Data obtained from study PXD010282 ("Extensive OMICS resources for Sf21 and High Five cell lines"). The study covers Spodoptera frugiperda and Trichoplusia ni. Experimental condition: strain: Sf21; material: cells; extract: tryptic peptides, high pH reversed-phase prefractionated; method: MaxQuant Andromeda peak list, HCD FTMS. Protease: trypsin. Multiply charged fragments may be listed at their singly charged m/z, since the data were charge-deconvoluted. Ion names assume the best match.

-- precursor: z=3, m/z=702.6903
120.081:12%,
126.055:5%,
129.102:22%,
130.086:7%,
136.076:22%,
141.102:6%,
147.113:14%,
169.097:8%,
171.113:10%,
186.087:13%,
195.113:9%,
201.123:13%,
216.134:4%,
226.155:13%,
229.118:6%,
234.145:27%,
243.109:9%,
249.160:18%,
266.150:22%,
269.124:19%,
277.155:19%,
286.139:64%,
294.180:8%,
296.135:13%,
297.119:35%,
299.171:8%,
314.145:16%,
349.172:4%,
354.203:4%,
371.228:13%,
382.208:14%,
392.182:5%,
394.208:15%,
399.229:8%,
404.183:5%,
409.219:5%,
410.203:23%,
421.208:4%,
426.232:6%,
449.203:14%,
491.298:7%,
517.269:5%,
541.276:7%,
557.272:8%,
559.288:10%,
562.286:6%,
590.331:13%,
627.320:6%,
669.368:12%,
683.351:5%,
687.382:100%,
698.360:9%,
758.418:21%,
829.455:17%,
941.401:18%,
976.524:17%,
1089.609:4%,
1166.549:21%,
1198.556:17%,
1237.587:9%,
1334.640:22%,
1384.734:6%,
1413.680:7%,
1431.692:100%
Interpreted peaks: y(13) = 1431.692; b(3) = 286.139; y(2) = 234.145; y(1)-H2O = 129.102; int(PPA) = 266.150; y(12) = 1334.640; Y immonium = 136.076; y(10) = 1166.549; y(8) = 941.401; y(1) = 147.113; int(GDIY) = 449.203; F immonium = 120.081; b(2) = 171.113; y(11) = 1237.587; int(PPAPK) = 491.298; y(13)-H2O = 1413.680; y(1)-NH3 = 130.086; b(5) = 562.286; int(DIY) = 392.182; y(2)-H2O = 216.134; y(3) = 349.172
Top candidate: IGDIYIPPAPKPTC(+57.02)SFDSK
Match confidence: 99%
Intensity explained: 42%
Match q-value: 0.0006
Neutral mass: 2105.049 Da
Residues whose order the peaks leave open: I1-G2, I4-Y5, P10-K11, P12-F16